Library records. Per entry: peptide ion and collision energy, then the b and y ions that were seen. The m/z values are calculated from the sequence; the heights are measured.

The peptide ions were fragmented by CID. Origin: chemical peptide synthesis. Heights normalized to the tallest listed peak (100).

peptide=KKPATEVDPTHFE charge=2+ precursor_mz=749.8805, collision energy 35
> 257.197(7%) <b_2>
> 295.129(3%) <y_2>
> 373.161(2%) <y_6²⁺>
> 425.287(2%) <b_4>
> 432.188(12%) <y_3>
> 483.766(1%) <b_9²⁺>
> 487.217(1%) <y_8²⁺>
> 526.335(4%) <b_5>
> 533.235(2%) <y_4>
> 534.290(1%) <b_10²⁺>
> 602.820(21%) <b_11²⁺>
> 621.786(21%) <y_11²⁺>
> 630.288(100%) <y_5>
> 655.377(6%) <b_6>
> 676.354(64%) <b_12²⁺>
> 685.833(37%) <y_12²⁺>
> 754.446(3%) <b_7>
> 844.384(7%) <y_7>
> 869.473(98%) <b_8>
> 966.525(1%) <b_9>
> 973.426(5%) <y_8>
> 1067.573(7%) <b_10>
> 1074.474(8%) <y_9>
> 1145.511(3%) <y_10>
> 1204.632(5%) <b_11>
> 1242.564(87%) <y_11>
> 1370.659(1%) <y_12>

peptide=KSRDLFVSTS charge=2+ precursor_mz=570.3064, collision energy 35
> 207.098(13%) <y_2>
> 216.134(2%) <b_2>
> 294.130(9%) <y_3>
> 372.235(6%) <b_3>
> 374.211(3%) <b_6²⁺>
> 393.198(4%) <y_4>
> 423.745(63%) <b_7²⁺>
> 462.743(4%) <y_8²⁺>
> 467.261(69%) <b_8²⁺>
> 487.262(29%) <b_4>
> 506.259(11%) <y_9²⁺>
> 517.785(100%) <b_9²⁺>
> 540.266(19%) <y_5>
> 600.346(13%) <b_5>
> 653.350(11%) <y_6>
> 747.415(26%) <b_6>
> 768.377(2%) <y_7>
> 846.483(83%) <b_7>
> 924.479(2%) <y_8>
> 933.515(13%) <b_8>
> 1011.511(17%) <y_9>

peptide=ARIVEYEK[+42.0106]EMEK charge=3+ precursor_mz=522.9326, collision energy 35
> 228.146(2%) <b_2>
> 276.155(10%) <y_2>
> 285.174(8%) <b_5²⁺>
> 341.230(2%) <b_3>
> 353.676(24%) <y_5²⁺>
> 366.706(15%) <b_6²⁺>
> 407.196(11%) <y_3>
> 418.197(21%) <y_6²⁺>
> 431.227(58%) <b_7²⁺>
> 440.298(16%) <b_4>
> 499.729(38%) <y_7²⁺>
> 516.280(100%) <b_8²⁺>
> 536.238(25%) <y_4>
> 564.250(10%) <y_8²⁺>
> 569.341(42%) <b_5>
> 580.801(20%) <b_9²⁺>
> 613.784(1%) <y_9²⁺>
> 646.321(21%) <b_10²⁺>
> 670.326(1%) <y_10²⁺>
> 706.344(54%) <y_5>
> 710.842(73%) <b_11²⁺>
> 732.404(19%) <b_6>
> 748.377(1%) <y_11²⁺>
> 835.387(18%) <y_6>
> 861.446(9%) <b_7>
> 998.450(4%) <y_7>

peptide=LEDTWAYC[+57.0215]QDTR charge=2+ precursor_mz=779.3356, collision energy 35
> 243.134(4%) <b_2>
> 276.167(13%) <y_2>
> 358.161(7%) <b_3>
> 391.194(7%) <y_3>
> 459.209(11%) <b_4>
> 519.252(15%) <y_4>
> 550.235(4%) <y_8²⁺>
> 600.759(4%) <y_9²⁺>
> 645.288(28%) <b_5>
> 658.272(6%) <y_10²⁺>
> 679.283(62%) <y_5>
> 716.325(30%) <b_6>
> 722.794(2%) <y_11²⁺>
> 842.346(88%) <y_6>
> 879.388(20%) <b_7>
> 913.383(100%) <y_7>
> 1039.419(5%) <b_8>
> 1099.463(29%) <y_8>
> 1167.478(4%) <b_9>
> 1200.510(10%) <y_9>
> 1282.505(12%) <b_10>
> 1315.537(18%) <y_10>
> 1383.552(3%) <b_11>

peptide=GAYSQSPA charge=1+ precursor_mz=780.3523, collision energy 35
> 274.140(1%) <y_3>
> 292.129(2%) <b_3>
> 379.161(10%) <b_4>
> 402.198(2%) <y_4>
> 489.230(12%) <y_5>
> 507.220(17%) <b_5>
> 594.252(100%) <b_6>
> 652.294(9%) <y_6>
> 691.305(4%) <b_7>

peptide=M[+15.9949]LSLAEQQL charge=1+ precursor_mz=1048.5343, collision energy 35
> 348.159(1%) <b_3>
> 388.219(3%) <y_3>
> 461.243(3%) <b_4>
> 517.262(5%) <y_4>
> 532.280(14%) <b_5>
> 588.299(13%) <y_5>
> 661.323(20%) <b_6>
> 701.383(14%) <y_6>
> 788.415(24%) <y_7>
> 789.381(45%) <b_7>
> 901.499(4%) <y_8>
> 917.440(100%) <b_8>

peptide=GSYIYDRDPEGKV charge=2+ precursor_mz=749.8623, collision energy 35
> 246.181(2%) <y_2>
> 303.203(7%) <y_3>
> 308.124(3%) <b_3>
> 421.208(4%) <b_4>
> 529.298(50%) <y_5>
> 539.762(1%) <y_9²⁺>
> 584.271(2%) <b_5>
> 596.304(4%) <y_10²⁺>
> 644.325(1%) <y_6>
> 677.836(2%) <y_11²⁺>
> 691.323(10%) <b_12²⁺>
> 699.298(4%) <b_6>
> 721.352(2%) <y_12²⁺>
> 800.426(11%) <y_7>
> 855.400(5%) <b_7>
> 915.453(5%) <y_8>
> 970.427(100%) <b_8>
> 1078.516(13%) <y_9>
> 1191.600(1%) <y_10>
> 1196.522(20%) <b_10>
> 1253.543(9%) <b_11>

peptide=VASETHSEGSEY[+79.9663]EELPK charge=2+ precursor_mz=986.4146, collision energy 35
> 357.250(15%) <y_3>
> 449.699(1%) <b_9²⁺>
> 486.292(10%) <y_4>
> 488.235(4%) <b_5>
> 557.736(1%) <b_11²⁺>
> 566.234(4%) <y_9²⁺>
> 615.335(9%) <y_5>
> 625.294(31%) <b_6>
> 630.755(4%) <y_10²⁺>
> 674.271(4%) <y_11²⁺>
> 679.251(9%) <b_12²⁺>
> 712.326(31%) <b_7>
> 742.801(18%) <y_12²⁺>
> 793.325(29%) <y_13²⁺>
> 808.293(15%) <b_14²⁺>
> 841.369(49%) <b_8>
> 857.846(6%) <y_14²⁺>
> 858.365(31%) <y_6>
> 864.835(5%) <b_15²⁺>
> 898.390(15%) <b_9>
> 901.362(84%) <y_15²⁺>
> 913.362(1%) <b_16²⁺>
> 936.880(22%) <y_16²⁺>
> 1074.439(17%) <y_8>
> 1114.465(19%) <b_11>
> 1131.461(87%) <y_9>
> 1260.503(19%) <y_10>
> 1347.535(95%) <y_11>
> 1357.494(10%) <b_12>
> 1484.594(24%) <y_12>
> 1486.537(14%) <b_13>
> 1585.642(4%) <y_13>
> 1615.580(19%) <b_14>
> 1728.664(100%) <b_15>
> 1825.716(1%) <b_16>

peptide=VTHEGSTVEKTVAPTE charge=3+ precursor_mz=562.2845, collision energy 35
> 249.108(2%) <y_2>
> 338.182(2%) <b_3>
> 346.161(26%) <y_3>
> 406.201(5%) <b_8²⁺>
> 417.198(24%) <y_4>
> 437.729(1%) <y_8²⁺>
> 467.225(3%) <b_4>
> 470.722(4%) <b_9²⁺>
> 487.264(2%) <y_9²⁺>
> 516.266(2%) <y_5>
> 524.246(24%) <b_5>
> 534.770(7%) <b_10²⁺>
> 537.787(3%) <y_10²⁺>
> 585.293(4%) <b_11²⁺>
> 611.278(2%) <b_6>
> 617.314(2%) <y_6>
> 634.828(40%) <b_12²⁺>
> 670.346(100%) <b_13²⁺>
> 712.326(7%) <b_7>
> 718.873(8%) <b_14²⁺>
> 745.409(3%) <y_7>
> 769.396(50%) <b_15²⁺>
> 793.389(2%) <y_15²⁺>
> 811.394(4%) <b_8>
> 874.452(4%) <y_8>
> 940.437(4%) <b_9>

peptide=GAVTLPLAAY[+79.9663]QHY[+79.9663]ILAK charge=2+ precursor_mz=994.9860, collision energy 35
> 329.182(2%) <b_4>
> 331.234(3%) <y_3>
> 442.266(5%) <b_5>
> 444.318(3%) <y_4>
> 539.319(2%) <b_6>
> 633.770(3%) <y_9²⁺>
> 652.403(4%) <b_7>
> 669.288(9%) <y_10²⁺>
> 687.348(7%) <y_5>
> 723.440(6%) <b_8>
> 725.830(5%) <y_11²⁺>
> 773.331(8%) <b_13²⁺>
> 774.357(100%) <y_12²⁺>
> 794.477(8%) <b_9>
> 824.407(9%) <y_6>
> 829.873(8%) <b_14²⁺>
> 830.899(38%) <y_13²⁺>
> 881.422(38%) <y_14²⁺>
> 886.415(5%) <b_15²⁺>
> 921.933(14%) <b_16²⁺>
> 930.957(22%) <y_15²⁺>
> 952.465(7%) <y_7>
> 966.475(16%) <y_16²⁺>
> 1037.507(1%) <b_10>
> 1165.565(2%) <b_11>
> 1195.495(22%) <y_8>
> 1266.532(31%) <y_9>
> 1302.624(4%) <b_12>
> 1337.569(26%) <y_10>
> 1450.653(7%) <y_11>
> 1545.654(6%) <b_13>
> 1547.706(79%) <y_12>
> 1658.738(8%) <b_14>
> 1660.790(3%) <y_13>
> 1771.822(6%) <b_15>
> 1842.859(4%) <b_16>

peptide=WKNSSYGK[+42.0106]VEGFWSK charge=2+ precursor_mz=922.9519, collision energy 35
> 315.182(8%) <b_2>
> 412.190(3%) <b_7²⁺>
> 420.224(22%) <y_3>
> 426.716(1%) <y_7²⁺>
> 429.224(11%) <b_3>
> 516.257(4%) <b_4>
> 567.293(8%) <y_4>
> 603.289(8%) <b_5>
> 624.314(53%) <y_5>
> 708.843(1%) <y_12²⁺>
> 713.344(3%) <b_12²⁺>
> 753.357(53%) <y_6>
> 765.865(3%) <y_13²⁺>
> 766.352(19%) <b_6>
> 806.383(7%) <b_13²⁺>
> 823.373(9%) <b_7>
> 829.912(19%) <y_14²⁺>
> 849.899(8%) <b_14²⁺>
> 852.425(51%) <y_7>
> 993.479(35%) <b_8>
> 1022.531(13%) <y_8>
> 1079.552(73%) <y_9>
> 1092.547(40%) <b_9>
> 1221.590(46%) <b_10>
> 1242.615(45%) <y_10>
> 1278.611(7%) <b_11>
> 1329.647(38%) <y_11>
> 1416.679(43%) <y_12>
> 1425.680(34%) <b_12>
> 1530.722(100%) <y_13>
> 1611.759(24%) <b_13>
> 1698.791(5%) <b_14>

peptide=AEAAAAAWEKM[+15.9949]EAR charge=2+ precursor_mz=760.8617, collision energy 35
> 246.156(9%) <y_2>
> 272.124(14%) <b_3>
> 343.161(12%) <b_4>
> 375.199(11%) <y_3>
> 414.198(16%) <b_5>
> 483.229(9%) <y_7²⁺>
> 485.235(25%) <b_6>
> 500.248(4%) <b_10²⁺>
> 518.748(7%) <y_8²⁺>
> 522.234(23%) <y_4>
> 554.266(14%) <y_9²⁺>
> 556.273(41%) <b_7>
> 573.766(5%) <b_11²⁺>
> 589.785(21%) <y_10²⁺>
> 625.303(29%) <y_11²⁺>
> 638.287(5%) <b_12²⁺>
> 650.329(54%) <y_5>
> 660.822(62%) <y_12²⁺>
> 725.343(32%) <y_13²⁺>
> 742.352(34%) <b_8>
> 779.372(38%) <y_6>
> 871.394(20%) <b_9>
> 965.451(100%) <y_7>
> 999.489(7%) <b_10>
> 1036.488(71%) <y_8>
> 1107.525(45%) <y_9>
> 1146.525(5%) <b_11>
> 1178.562(21%) <y_10>
> 1249.599(2%) <y_11>
> 1275.567(18%) <b_12>
> 1320.636(4%) <y_12>
> 1346.604(9%) <b_13>

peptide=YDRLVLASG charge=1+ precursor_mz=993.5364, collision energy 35
> 435.199(6%) <b_3>
> 548.283(2%) <b_4>
> 647.351(6%) <b_5>
> 715.446(100%) <y_7>
> 760.435(8%) <b_6>
> 830.473(2%) <y_8>
> 831.472(8%) <b_7>
> 918.504(8%) <b_8>